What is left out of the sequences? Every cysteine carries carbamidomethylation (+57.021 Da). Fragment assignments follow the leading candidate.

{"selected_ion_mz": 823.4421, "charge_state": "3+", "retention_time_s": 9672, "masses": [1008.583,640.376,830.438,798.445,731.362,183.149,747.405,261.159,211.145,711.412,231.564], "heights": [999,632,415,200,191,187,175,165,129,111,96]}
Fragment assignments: 640.376: y6, 711.412: y7 +A, 798.445: y8 +S, 1008.583: y10 +PL, 261.159: b2 +FL, 747.405: b6, 183.149: internal LP-CO, 211.145: internal LP
Shortlist:
* FLFPELPEEGSTIPLSAPLPTGR, fairly high
Modifications: none
Formula: C115H178N26O34
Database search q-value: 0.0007
From protein: Alsin (Als2, Q920R0)
Protein positions: 1422-1444
Residues the ladder does not order: F1-L2, F3-L6, P7-I13, P14-L15, P18-R23

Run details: Organism(s): Mus musculus. Whole brain lysate pretreated with GDP or GTPγS; anti-Gαo or control IgG crosslinked-bead IP; short SDS-PAGE gel plug, in-gel trypsin digestion; nanoACQUITY UPLC C18, Q Exactive Plus DDA HCD. Recorded for this sample: material: whole brain lysate immunoprecipitate; treatment: anti-Gαo IP, GDP; dose: 100 µM nucleotide; extract: gel plug in-gel tryptic digest. Protein digestion was performed with trypsin. The peptides were measured on Q Exactive Plus.